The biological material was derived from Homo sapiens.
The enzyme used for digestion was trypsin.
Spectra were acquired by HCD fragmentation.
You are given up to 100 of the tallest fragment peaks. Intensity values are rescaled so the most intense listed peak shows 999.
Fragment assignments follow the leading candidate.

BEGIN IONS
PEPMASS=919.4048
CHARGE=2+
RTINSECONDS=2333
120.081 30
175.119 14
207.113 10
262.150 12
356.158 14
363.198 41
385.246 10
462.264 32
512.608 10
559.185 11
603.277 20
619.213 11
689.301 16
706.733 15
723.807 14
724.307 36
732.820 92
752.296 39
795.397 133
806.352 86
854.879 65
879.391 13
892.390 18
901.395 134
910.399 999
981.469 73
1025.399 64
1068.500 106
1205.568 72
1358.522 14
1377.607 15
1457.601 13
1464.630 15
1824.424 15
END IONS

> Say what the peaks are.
{"y1": 175.119, "y2": 262.150, "y3": 363.198, "y4": 462.264, "y7": 795.397, "y9": 981.469, "y10": 1068.500, "y11^2": 603.277, "y13": 1377.607, "y13^2": 689.301, "y14": 1464.630, "y14^2": 732.820, "y15^2": 806.352, "y16^2": 854.879, "y14-H2O^2": 723.807, "y14-NH3^2": 724.307, "b3-H2O": 356.158, "b7-H2O": 752.296, "b10-H2O": 1025.399, "b13-H2O": 1358.522, "b14-H2O": 1457.601, "precursor-H2O^2": 910.399, "imm F": 120.081}

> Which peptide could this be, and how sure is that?
EPFSGDHSADGFEVTSR (99%)

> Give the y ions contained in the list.
y1, y2, y3, y4, y7, y9, y10, y11, y13, y14, y15 and y16.

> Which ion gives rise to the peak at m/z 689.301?
The identity of the m/z 689.301 peak is y13^2: the last 13 residues (GDHSADGFEVTSR), charge 2+.

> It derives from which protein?
Amphiregulin (AREG, P15514), residues 38 to 54.